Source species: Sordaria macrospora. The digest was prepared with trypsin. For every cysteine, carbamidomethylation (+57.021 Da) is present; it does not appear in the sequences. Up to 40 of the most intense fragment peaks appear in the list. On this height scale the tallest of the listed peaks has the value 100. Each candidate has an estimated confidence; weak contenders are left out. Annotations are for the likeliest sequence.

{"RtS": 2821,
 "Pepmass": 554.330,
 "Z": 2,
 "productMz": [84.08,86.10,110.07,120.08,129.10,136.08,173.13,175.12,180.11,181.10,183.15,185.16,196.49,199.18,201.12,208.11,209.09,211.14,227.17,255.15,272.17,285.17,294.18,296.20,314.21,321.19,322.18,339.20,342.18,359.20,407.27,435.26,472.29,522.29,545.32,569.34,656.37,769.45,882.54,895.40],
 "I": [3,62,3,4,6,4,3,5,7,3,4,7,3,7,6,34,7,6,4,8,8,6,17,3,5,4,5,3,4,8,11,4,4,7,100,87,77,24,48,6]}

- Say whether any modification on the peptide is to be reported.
  No, none.

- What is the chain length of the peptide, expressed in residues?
  Length: 10 residues.

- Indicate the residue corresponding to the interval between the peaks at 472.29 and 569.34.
  Observed 97.05, residue mass 97.05, matched to proline (P).

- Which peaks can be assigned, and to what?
  y1 at 175.12 | y2 at 272.17 | y3 at 359.20 | y4 at 472.29 | y5 at 569.34 | y5++ at 285.17 | y6 at 656.37 | y7 at 769.45 | y8 at 882.54 | b3 at 339.20 | y2-NH3 at 255.15 | y3-NH3 at 342.18 | b2-H2O at 208.11 | b2-NH3 at 209.09 | b3-H2O at 321.19 | b3-NH3 at 322.18 | b4-NH3 at 435.26 | b5-NH3 at 522.29 | p-H2O++ at 545.32 | internal LS-CO at 173.13 | internal PL-CO at 183.15 | internal LL-CO at 199.18 | internal LS at 201.12 | internal PL at 211.14 | internal LL at 227.17 | internal LLS-H2O at 296.20 | internal LLS at 314.21 | immonium L/I at 86.10

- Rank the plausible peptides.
  QPLLSPLSPR
Confidence: very strong

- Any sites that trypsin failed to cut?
  No, none.